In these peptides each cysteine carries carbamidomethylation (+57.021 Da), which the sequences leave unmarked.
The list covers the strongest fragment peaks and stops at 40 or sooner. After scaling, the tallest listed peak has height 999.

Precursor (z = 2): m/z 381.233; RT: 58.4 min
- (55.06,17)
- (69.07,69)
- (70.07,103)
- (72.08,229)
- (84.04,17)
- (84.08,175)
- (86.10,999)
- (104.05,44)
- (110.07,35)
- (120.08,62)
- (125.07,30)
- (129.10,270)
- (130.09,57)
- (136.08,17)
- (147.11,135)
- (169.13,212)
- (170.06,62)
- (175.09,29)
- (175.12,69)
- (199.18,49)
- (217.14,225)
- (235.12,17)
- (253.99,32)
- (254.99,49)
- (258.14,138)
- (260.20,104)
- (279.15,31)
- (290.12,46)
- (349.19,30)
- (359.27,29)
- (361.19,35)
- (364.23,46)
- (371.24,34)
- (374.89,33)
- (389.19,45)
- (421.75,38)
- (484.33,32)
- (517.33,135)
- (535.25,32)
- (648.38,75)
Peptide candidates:
1. IMSAVIK 0.99
Modified residues: none
Theoretical neutral mass: 760.4517 Da
Intensity explained: 70%
Backbone bonds with an ion: 5 of 6
Peak identities: Imm-V (72.08), Imm-K-NH3 (84.08), Imm-L/I (86.10), Imm-M (104.05), y1-H2O (129.10), y1-NH3 (130.09), y1 (147.11), a2 (217.14), SAV internal (258.14), y2 (260.20), MSA internal (290.12), y3 (359.27), MSAV internal (389.19), y5 (517.33), y6 (648.38)

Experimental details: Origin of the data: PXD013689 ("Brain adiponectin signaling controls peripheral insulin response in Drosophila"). Source organism: Drosophila melanogaster. Sample details: material: whole larvae lysate; extract: anti-Myc immunoprecipitation. Proteolysis was carried out with trypsin. The mass spectrometer was Q Exactive.